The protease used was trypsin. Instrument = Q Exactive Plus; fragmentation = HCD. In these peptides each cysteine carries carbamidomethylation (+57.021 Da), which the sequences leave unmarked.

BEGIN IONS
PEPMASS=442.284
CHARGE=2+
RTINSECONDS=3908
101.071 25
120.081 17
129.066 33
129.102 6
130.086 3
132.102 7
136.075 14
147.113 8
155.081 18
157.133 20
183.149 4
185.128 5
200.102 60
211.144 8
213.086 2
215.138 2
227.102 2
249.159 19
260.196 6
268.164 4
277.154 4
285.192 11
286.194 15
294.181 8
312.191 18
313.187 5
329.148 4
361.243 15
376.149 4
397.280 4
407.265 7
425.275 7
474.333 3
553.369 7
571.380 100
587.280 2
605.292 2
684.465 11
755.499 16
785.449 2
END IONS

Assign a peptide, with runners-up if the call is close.
GAAIPLTLK (prob. 99%)

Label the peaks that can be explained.
147.113  y_1
260.196  y_2
361.243  y_3
571.380  y_5
286.194  y_5 2+
684.465  y_6
755.499  y_7
129.066  b_2
200.102  b_3
313.187  b_4
129.102  y_1-H2O
130.086  y_1-NH3
553.369  y_5-H2O
101.071  a_2
285.192  a_4
157.133  int AI-CO
183.149  int IP-CO
185.128  int AI
211.144  int IP
215.138  int LT
294.181  int PLT-H2O
312.191  int PLT
425.275  int IPLT

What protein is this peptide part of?
galactinol--sucrose galactosyltransferase (Mp_3g19770, A0AAF6B2P3), residues 800 to 808 (other genes whose proteins hold it: 1).